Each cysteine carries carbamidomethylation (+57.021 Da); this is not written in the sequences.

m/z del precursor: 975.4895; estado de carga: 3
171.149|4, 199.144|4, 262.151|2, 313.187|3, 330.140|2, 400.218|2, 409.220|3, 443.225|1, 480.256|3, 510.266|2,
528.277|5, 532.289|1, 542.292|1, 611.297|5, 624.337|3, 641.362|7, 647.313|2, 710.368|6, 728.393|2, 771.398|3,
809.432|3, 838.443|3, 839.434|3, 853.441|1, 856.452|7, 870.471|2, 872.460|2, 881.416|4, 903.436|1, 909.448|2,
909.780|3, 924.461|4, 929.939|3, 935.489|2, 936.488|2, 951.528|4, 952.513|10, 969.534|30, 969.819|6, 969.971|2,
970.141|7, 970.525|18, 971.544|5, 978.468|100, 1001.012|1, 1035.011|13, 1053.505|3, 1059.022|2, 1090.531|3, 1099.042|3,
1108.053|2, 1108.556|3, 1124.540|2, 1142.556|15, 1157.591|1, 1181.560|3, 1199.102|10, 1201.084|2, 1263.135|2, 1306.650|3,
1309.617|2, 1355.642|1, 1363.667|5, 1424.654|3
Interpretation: VVNSQLSQLPPHSIDQGAEDVVMAFSR
Estimated confidence: secure, 99%
Next best: -
Elemental formula: C126H202N36O42S; Monoisotopic mass: 2923.4498 Da; Precursor mass error: -1.1 ppm; Cleavages seen: 22 of 26; From protein: Beta-catenin-interacting protein 1 (CTNNBIP1, Q9NSA3); Location: 47-73; Organism: Homo sapiens; Stretches of unproven order: H12-I14, S26-R27
Peak labels:
a2 171.149
b2 199.144
y2 262.151
b3 313.187
internal-NSQ 330.140
b4 400.218
y3 409.220
internal-NSQL 443.225
y4 480.256
b5-H2O 510.266
b5 528.277
internal-PPHSI 532.289
y5 611.297
b6-NH3 624.337
b6 641.362
internal-PPHSID 647.313
y6 710.368
b7 728.393
y7 809.432
b8-H2O 838.443
b8-NH3 839.434
b8 856.452
b16++ 872.460
y16++ 881.416
y25+++ 909.448
y25+++ iso1 909.780
y8 924.461
y17++ 929.939
b18++ 936.488
b9-H2O 951.528
b9-NH3 952.513
b9 969.534
prec-NH3+++ 969.819
y18++ 978.468
b19++ 1001.012
y19++ 1035.011
y9 1053.505
y20-NH3++ 1090.531
y20++ 1099.042
b21++ 1108.053
b21++ iso1 1108.556
y10 1124.540
y21++ 1142.556
b22++ 1157.591
y11 1181.560
y22++ 1199.102
y23++ 1263.135
y24++ 1306.650
y12 1309.617
y25++ 1363.667
y13 1424.654

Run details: The specimen is from Homo sapiens. How were the ions fragmented? By HCD.